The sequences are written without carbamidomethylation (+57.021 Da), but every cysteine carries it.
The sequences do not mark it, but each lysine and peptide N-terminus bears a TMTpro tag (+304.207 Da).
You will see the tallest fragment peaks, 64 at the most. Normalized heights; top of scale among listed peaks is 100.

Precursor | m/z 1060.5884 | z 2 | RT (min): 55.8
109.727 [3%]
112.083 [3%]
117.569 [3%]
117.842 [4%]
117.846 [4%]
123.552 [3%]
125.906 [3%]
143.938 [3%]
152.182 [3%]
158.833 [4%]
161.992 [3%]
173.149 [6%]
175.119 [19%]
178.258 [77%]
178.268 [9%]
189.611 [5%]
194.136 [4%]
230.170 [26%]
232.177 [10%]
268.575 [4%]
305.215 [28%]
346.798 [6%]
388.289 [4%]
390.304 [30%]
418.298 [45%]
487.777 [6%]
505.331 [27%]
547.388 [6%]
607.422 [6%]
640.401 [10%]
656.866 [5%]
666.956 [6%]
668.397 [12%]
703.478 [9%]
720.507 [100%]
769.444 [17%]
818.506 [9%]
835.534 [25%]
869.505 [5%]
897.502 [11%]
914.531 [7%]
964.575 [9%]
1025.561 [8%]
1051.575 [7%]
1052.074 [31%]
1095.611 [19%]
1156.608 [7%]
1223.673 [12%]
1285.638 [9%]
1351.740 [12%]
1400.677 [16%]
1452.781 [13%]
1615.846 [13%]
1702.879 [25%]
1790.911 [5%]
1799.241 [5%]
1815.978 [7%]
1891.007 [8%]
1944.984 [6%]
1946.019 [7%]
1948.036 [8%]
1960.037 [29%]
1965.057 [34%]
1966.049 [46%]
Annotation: 175.119 [y1], 305.215 [cleaved tag], 390.304 [a1], 418.298 [b1], 505.331 [b2], 607.422 [y2], 640.401 [a3], 668.397 [b3], 703.478 [y3-NH3], 720.507 [y3], 769.444 [b4], 818.506 [y4-NH3], 835.534 [y4], 869.505 [a5], 897.502 [b5], 964.575 [y5], 1025.561 [b6], 1051.575 [parent-H2O++], 1052.074 [parent-NH3++], 1095.611 [y6], 1156.608 [b7], 1223.673 [y7], 1285.638 [b8], 1351.740 [y8], 1400.677 [b9], 1452.781 [y9], 1615.846 [y10], 1702.879 [y11]
Best candidate: LSYTQQMEDLKR, 0.99
Mods: only the fixed ones | Precursor error: +1.4 ppm | Matched intensity: 59% | Cleavages seen: 11 of 11 | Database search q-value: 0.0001 | Taxon: Mus musculus | Observed mass: 2119.162 Da | Order taken from the database: none

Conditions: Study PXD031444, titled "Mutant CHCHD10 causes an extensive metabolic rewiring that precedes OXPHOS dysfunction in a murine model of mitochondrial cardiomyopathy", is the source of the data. The sample was taken from Mus musculus. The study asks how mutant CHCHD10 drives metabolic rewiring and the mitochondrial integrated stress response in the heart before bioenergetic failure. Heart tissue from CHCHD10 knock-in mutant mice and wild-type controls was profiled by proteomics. Sample conditions: material: heart. The enzyme used for digestion was trypsin. The fragmentation method was HCD, and the measurements were made on Orbitrap Fusion Lumos.